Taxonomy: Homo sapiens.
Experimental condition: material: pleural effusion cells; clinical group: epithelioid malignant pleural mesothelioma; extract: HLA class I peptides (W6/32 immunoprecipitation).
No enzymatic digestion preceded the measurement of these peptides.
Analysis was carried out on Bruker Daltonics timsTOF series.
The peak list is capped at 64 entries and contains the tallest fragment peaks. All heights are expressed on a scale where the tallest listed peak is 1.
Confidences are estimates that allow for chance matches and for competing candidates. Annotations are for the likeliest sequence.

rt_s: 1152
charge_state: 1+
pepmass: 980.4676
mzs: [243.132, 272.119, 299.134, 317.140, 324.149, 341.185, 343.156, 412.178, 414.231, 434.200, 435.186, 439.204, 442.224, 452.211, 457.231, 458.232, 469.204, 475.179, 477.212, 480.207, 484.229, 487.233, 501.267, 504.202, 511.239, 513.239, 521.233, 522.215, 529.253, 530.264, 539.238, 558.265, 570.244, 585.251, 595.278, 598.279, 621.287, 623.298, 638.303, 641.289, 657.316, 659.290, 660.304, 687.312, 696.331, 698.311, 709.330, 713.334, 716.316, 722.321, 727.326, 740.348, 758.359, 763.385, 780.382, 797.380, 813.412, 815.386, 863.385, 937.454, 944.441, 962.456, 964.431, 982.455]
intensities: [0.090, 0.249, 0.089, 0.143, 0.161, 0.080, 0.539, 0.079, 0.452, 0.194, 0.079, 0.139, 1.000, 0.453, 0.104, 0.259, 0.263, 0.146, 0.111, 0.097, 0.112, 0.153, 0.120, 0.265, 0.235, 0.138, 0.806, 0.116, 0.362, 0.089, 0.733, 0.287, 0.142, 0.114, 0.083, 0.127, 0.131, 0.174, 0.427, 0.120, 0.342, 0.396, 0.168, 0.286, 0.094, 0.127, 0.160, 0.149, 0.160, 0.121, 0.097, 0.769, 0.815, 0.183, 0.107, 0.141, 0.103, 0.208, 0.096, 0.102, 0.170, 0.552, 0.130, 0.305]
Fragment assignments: y3 +TGF = 324.149, y4 +Q = 452.211, y5 +S = 539.238, y6 +V = 638.303, y7 +A = 709.330, y8 +A = 780.382, b3 +AEA = 272.119, b4 +A = 343.156, b5 +V = 442.224, b6 +S = 529.253, b7 +Q = 657.316, b8 +T = 758.359, b9 +G = 815.386, y4-H2O = 434.200, y5-H2O = 521.233, y5-NH3 = 522.215, y6-NH3 = 621.287, b6-H2O = 511.239, b8-H2O = 740.348, b9-H2O = 797.380, a5 = 414.231, a6 = 501.267, prec-H2O = 962.456, SQT-H2O internal = 299.134, SQT internal = 317.140, b6 iso1 = 530.264
Leading candidate: AEAAVSQTGF
Confidence in the match: 99%
Modifications: none | Theoretical neutral mass: 979.4611 Da | Error: -0.8 ppm | Backbone bonds with an ion: 8 of 9 | Source protein: Angiogenic factor with G patch and FHA domains 1 (AGGF1, Q8N302) | Position in protein: 198-207 | Residues the ladder does not order: A1-E2